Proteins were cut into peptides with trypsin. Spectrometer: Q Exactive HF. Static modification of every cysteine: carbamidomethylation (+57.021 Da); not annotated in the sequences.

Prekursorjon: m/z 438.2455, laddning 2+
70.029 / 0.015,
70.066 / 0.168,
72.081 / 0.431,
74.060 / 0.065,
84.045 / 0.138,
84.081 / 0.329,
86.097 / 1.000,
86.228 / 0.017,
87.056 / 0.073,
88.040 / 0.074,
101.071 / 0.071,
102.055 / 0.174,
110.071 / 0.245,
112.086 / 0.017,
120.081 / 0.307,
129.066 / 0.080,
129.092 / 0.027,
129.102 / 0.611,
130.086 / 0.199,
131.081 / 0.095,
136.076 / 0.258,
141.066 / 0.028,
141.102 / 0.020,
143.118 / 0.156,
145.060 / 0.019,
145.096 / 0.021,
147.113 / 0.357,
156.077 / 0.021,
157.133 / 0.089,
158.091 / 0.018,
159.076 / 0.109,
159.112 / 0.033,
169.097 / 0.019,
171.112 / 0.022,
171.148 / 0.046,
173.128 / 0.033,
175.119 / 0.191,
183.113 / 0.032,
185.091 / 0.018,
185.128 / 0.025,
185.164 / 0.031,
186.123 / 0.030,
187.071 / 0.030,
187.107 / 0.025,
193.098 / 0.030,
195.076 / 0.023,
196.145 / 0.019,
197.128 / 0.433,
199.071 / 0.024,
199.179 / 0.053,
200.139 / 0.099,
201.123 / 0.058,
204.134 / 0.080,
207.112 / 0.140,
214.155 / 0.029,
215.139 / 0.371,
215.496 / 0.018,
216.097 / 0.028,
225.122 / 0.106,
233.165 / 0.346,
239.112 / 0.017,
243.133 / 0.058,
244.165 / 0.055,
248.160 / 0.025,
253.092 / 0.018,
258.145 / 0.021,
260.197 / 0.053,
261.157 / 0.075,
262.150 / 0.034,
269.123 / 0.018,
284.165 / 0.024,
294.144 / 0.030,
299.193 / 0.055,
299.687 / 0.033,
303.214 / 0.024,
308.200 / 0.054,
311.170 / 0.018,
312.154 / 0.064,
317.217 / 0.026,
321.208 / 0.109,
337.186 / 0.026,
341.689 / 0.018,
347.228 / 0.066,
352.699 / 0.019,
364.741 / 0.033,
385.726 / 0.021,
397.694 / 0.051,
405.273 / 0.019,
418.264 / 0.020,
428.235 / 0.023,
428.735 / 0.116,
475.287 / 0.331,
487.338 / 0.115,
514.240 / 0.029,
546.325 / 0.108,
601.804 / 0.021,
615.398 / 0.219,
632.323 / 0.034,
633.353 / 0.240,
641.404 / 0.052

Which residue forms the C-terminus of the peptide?
K, that is, lysine.

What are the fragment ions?
84.045	imm E-H2O
84.081	imm K-NH3
86.097	imm L/I
102.055	a1
129.102	y1-H2O
130.086	y1-NH3
147.113	y1
201.123	y4-NH3++
215.139	a2
216.097	int SAG
225.122	b2-H2O
243.133	b2
260.197	y2
312.154	b3-H2O
347.228	y3
418.264	y4
475.287	y5
546.325	y6
633.353	y7

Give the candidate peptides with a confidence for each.
ELSAGASIK
Chance of being right: 0.99
Lower-ranked matches: none